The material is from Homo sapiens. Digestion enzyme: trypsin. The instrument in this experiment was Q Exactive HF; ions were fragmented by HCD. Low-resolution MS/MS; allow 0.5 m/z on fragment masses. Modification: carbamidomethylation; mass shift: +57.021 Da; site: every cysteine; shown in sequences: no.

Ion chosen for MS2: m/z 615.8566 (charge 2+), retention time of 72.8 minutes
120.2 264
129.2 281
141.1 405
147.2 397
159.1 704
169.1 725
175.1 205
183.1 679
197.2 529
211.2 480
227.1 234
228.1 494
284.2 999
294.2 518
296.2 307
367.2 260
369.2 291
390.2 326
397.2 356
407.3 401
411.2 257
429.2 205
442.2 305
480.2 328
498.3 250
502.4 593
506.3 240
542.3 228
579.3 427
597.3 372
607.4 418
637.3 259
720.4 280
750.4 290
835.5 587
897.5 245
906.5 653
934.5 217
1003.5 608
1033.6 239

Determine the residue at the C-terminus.
It is lysine (K).

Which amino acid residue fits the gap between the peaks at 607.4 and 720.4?
Difference 113.0, in line with leucine or isoleucine (L/I) (residue mass 113.1).

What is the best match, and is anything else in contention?
LNPADITVLFK (99%)

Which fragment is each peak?
120.2 immonium F, 129.2 y1-H2O, 147.2 y1, 211.2 b2-NH3, 228.1 b2, 294.2 y2, 407.3 y3, 502.4 y9++, 506.3 y4, 607.4 y5, 720.4 y6, 835.5 y7, 906.5 y8, 1003.5 y9